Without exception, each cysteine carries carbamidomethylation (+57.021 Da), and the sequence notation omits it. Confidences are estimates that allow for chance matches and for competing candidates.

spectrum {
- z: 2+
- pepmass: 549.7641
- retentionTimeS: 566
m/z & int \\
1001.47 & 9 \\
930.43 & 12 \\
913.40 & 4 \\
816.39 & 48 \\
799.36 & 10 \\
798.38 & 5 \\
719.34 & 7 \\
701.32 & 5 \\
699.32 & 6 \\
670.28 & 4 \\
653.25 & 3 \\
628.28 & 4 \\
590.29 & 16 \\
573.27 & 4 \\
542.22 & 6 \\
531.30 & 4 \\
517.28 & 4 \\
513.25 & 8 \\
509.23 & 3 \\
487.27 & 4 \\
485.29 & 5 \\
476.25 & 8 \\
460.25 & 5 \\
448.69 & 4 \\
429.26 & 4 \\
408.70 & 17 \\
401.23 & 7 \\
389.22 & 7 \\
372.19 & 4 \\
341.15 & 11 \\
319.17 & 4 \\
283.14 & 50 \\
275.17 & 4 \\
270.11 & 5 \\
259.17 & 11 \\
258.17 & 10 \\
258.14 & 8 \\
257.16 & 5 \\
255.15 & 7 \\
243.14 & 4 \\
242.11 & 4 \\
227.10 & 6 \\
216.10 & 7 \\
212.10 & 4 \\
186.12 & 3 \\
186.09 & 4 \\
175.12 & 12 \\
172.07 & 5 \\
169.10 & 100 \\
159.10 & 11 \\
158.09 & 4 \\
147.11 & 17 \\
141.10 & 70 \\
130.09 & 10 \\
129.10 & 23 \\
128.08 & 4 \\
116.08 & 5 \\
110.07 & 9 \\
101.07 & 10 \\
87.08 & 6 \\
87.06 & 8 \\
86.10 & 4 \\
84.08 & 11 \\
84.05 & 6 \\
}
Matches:
* PANPENSNQK, almost certain, 99%
Modifications: none | Chemical formula: C44H71N15O18 | Explained intensity: 75% | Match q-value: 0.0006 | Taxon: Caenorhabditis elegans | Observed mass: 1097.514 Da
Annotated peaks:
immonium E-H2O	84.05
immonium K-NH3	84.08
immonium N	87.06
immonium Q	101.07
y1-H2O	129.10
y1-NH3	130.09
a2	141.10
y1	147.11
int. AN-CO	158.09
b2	169.10
int. AN	186.09
int. NP	212.10
int. PE	227.10
a3	255.15
y2-H2O	257.16
y2	275.17
b3	283.14
int. NPE	341.15
y3-NH3	372.19
y3	389.22
y7++	408.70
y4	476.25
b5	509.23
int. PENSN	542.22
y5-NH3	573.27
y5	590.29
int. PENSNQ	670.28
y6-H2O	701.32
y6	719.34
y7-H2O	798.38
y7-NH3	799.36
y7	816.39
y8-NH3	913.40
y8	930.43
y9	1001.47

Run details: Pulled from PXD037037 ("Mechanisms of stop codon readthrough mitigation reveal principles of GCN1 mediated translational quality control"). The study's record names Caenorhabditis elegans and Homo sapiens. The peptides come from proteins digested with trypsin. Recorded with HCD fragmentation (instrument: Q Exactive HF).